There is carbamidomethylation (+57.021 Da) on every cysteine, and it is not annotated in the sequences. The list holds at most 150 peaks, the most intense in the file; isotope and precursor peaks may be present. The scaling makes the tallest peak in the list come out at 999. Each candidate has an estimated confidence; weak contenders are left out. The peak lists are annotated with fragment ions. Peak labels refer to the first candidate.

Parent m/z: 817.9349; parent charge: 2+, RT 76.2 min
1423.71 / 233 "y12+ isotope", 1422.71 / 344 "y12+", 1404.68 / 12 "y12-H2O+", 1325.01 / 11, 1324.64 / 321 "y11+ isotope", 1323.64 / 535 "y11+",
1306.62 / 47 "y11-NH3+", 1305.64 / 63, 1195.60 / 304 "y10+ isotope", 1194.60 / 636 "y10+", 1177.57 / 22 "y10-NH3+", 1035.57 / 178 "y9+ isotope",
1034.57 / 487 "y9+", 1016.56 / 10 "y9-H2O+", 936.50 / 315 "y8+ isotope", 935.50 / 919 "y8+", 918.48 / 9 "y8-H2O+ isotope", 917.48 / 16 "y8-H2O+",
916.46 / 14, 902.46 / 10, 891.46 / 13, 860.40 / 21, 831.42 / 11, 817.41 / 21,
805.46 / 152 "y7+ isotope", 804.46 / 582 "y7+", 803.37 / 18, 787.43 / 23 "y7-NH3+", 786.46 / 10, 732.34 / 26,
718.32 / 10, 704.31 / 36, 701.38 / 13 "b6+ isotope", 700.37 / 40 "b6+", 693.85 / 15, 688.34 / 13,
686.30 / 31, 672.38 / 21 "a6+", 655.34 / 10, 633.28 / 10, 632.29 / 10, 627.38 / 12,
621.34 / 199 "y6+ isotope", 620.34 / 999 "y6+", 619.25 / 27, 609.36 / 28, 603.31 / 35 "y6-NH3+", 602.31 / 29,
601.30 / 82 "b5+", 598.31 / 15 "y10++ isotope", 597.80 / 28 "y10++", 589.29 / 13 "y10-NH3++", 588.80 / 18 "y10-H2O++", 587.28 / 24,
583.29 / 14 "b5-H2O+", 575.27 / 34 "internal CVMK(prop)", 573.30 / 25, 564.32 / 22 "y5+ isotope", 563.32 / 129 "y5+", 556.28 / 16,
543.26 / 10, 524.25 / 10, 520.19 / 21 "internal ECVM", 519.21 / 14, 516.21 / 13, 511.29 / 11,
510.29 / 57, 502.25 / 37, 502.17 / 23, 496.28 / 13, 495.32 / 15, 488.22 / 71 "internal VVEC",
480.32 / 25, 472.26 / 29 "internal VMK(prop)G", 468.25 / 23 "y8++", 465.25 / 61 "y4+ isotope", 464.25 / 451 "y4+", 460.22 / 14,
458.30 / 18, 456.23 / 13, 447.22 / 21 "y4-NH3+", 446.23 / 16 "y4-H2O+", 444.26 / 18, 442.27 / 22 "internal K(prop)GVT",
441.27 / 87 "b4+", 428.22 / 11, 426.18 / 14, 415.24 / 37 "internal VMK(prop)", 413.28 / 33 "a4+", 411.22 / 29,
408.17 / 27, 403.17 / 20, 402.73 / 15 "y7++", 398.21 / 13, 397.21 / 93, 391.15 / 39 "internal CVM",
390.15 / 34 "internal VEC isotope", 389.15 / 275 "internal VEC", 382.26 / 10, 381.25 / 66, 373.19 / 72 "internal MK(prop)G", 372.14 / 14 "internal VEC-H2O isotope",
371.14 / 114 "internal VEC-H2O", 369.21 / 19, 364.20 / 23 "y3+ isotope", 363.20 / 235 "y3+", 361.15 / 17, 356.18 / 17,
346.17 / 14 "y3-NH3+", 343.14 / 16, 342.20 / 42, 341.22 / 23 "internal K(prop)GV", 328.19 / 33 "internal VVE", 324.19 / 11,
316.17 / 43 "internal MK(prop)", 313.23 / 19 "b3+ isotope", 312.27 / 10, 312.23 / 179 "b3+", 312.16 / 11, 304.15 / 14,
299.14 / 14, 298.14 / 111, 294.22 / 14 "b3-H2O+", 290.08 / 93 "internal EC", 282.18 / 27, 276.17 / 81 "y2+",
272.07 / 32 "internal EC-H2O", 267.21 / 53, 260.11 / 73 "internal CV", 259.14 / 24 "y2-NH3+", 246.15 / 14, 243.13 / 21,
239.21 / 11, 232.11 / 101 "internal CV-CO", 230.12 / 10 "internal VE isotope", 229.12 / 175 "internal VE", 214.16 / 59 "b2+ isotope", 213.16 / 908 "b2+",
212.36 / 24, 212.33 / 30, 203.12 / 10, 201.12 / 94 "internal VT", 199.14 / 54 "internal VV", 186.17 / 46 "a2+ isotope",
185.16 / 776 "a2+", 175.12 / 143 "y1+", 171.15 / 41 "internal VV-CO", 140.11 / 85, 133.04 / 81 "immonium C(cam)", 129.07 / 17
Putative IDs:
* LVVECVMK(prop)GVTSTR | high
Modifications: propionylation on K8
Chemical formula: C69H123N19O22S2
Precursor mass error: +1.3 ppm
Intensity explained: 87%
Backbone bonds with an ion: 12 of 13
Organism: Mus musculus

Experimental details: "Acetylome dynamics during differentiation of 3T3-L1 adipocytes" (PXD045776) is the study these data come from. Origin (species): Mus musculus. The sample: strain: 3T3-L1; material: differentiating adipocyte cells; extract: acetyl-lysine peptide immunoaffinity enrichment. Cleaved with trypsin. Which instrument? Q Exactive HF.